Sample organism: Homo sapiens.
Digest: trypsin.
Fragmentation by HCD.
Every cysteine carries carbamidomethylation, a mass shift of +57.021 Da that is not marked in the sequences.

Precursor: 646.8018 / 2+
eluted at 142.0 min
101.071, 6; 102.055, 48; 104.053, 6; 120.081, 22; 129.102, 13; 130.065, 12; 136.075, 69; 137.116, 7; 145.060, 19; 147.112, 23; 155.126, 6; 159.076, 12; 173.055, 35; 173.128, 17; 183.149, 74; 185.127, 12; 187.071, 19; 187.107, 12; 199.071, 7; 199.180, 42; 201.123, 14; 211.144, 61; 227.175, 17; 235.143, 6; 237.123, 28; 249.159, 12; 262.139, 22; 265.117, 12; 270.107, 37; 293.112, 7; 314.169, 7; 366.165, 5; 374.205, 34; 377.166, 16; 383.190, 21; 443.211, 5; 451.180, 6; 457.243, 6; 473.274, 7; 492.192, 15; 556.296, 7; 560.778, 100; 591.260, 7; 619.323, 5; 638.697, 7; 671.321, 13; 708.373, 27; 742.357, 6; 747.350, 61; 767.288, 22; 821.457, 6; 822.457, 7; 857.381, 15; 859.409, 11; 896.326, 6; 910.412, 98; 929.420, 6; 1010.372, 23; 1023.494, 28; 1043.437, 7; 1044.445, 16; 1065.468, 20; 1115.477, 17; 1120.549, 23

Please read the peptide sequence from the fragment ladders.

The precursor appears at m/z 646.8018 with charge 2+; its neutral mass is 1291.589 Da.

y ladder (C-terminus first), start = water + proton (19.018):
y1 147.112: +128.094 = K
y2 262.139: +115.027 = D
y3 377.166: +115.027 = D
y4 492.192: +115.026 = D
y5 591.260: +99.068 = V
y(n) 747.350: +156.090 = a gap (could be R, or G + V, in either order)
y(n) 910.412: +163.062 = Y
y(n) 1023.494: +113.082 = L/I
y(n) 1120.549: +97.055 = P
From the final y ion to the whole peptide (MH+): 172.05 = a gap (could be D + G, in either order)

The b ladder begins at 1.007 (a proton) and is read from the N-terminus:
b(n) 173.055: +172.048 = a gap (could be D + G, in either order)
b(n) 270.107: +97.052 = P
b(n) 383.190: +113.083 = L/I

Sequence with mass gaps: (172.048 Da)PLY(156.090 Da)VDDDK. I and L are not distinguished.

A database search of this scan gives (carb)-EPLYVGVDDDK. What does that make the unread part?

(carb)-E weighs 172.048, for the gap of 172.048.
VG weighs 156.090, for the gap of 156.090.
The whole peptide comes to 1291.593 Da, against 1291.589 measured.

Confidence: confident
Marked peaks:
mz,ion
102.055,imm. E
129.102,y1-H2O
136.075,imm. Y
145.060,a1
147.112,y1
173.055,b1
183.149,PL-CO internal
211.144,PL internal
262.139,y2
270.107,b2
374.205,PLY internal
377.166,y3
383.190,b3
473.274,PLYV internal
492.192,y4
560.778,y10++
591.260,y5
747.350,y7
910.412,y8
1023.494,y9
1120.549,y10